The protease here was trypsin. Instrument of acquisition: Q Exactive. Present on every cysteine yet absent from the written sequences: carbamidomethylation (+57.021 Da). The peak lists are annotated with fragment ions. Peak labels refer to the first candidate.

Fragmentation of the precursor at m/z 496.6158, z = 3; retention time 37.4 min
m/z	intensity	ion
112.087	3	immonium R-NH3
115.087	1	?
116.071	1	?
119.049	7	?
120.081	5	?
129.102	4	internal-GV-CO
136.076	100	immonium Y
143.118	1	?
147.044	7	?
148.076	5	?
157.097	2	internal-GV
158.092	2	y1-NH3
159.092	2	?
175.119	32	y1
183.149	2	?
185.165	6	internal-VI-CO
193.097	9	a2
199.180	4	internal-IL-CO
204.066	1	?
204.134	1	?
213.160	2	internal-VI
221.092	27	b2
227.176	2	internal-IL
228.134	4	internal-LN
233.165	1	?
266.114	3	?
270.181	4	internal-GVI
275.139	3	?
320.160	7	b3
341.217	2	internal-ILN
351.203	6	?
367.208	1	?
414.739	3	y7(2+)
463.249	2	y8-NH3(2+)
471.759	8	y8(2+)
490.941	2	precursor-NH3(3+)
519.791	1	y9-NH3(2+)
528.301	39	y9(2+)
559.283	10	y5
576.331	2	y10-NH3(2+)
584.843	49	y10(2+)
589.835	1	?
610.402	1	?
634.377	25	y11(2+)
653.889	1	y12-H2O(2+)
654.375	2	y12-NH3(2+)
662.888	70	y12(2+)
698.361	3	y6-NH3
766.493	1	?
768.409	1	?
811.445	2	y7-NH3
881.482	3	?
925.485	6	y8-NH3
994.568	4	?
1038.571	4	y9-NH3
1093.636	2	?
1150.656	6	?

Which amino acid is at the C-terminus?
Residue: arginine (R).

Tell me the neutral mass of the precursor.
The m/z less the proton mass (1.00728), all multiplied by 3, is 1486.826 Da.

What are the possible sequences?
#1 YGVILNLRPTADR (very high)

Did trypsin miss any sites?
Missed cleavages: none.

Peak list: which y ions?
y1, y5, y7, y8, y9, y10, y11 and y12.